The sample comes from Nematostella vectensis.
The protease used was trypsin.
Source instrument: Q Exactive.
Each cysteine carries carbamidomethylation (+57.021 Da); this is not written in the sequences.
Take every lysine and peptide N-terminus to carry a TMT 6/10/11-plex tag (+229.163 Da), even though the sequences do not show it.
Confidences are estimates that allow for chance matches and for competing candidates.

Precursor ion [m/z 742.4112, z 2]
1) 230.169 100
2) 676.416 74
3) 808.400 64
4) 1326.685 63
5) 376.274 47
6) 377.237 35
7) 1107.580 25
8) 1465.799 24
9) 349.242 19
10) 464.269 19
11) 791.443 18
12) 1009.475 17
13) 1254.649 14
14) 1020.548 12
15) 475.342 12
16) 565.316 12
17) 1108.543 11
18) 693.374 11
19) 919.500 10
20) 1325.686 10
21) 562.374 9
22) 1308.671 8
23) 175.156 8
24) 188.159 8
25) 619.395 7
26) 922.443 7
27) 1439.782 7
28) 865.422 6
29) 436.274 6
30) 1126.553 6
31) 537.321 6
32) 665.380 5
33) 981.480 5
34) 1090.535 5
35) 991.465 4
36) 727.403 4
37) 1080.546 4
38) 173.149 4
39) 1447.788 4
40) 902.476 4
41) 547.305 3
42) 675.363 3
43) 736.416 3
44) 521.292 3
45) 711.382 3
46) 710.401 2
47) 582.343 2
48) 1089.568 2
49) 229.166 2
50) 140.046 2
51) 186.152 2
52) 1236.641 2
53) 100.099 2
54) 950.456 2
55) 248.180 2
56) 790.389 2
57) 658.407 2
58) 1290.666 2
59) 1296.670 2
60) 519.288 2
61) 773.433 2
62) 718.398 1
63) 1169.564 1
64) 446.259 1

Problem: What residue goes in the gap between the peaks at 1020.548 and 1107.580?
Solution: Gap: 87.032 | Match: serine (S) | Residue mass: 87.032

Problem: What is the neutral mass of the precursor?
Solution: First m/z − 1.00728, then × 2: 1482.808 Da.

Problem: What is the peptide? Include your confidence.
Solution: FSTQDGGSVK (99%)

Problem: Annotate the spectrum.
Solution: 230.169: cleaved tag | 349.242: a1 | 376.274: y1 | 377.237: b1 | 436.274: a2 | 446.259: b2-H2O | 464.269: b2 | 475.342: y2 | 537.321: a3 | 547.305: b3-H2O | 562.374: y3 | 565.316: b3 | 619.395: y4 | 658.407: y5-H2O | 665.380: a4 | 675.363: b4-H2O | 676.416: y5 | 693.374: b4 | 773.433: y6-H2O | 790.389: b5-H2O | 791.443: y6 | 808.400: b5 | 865.422: b6 | 902.476: y7-NH3 | 919.500: y7 | 922.443: b7 | 981.480: a8 | 991.465: b8-H2O | 1009.475: b8 | 1020.548: y8 | 1080.546: a9 | 1089.568: y9-H2O | 1090.535: b9-H2O | 1107.580: y9 | 1108.543: b9

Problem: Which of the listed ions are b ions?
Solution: b1, b2, b3, b4, b5, b6, b7, b8 and b9.

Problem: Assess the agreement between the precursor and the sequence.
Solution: Using the theoretical m/z of 742.4115, one obtains an error of -0.4 ppm.

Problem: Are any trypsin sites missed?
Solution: There are none.

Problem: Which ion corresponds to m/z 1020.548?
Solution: m/z 1020.548 represents y8, namely the last 8 residues (TQDGGSVK), charge 1+.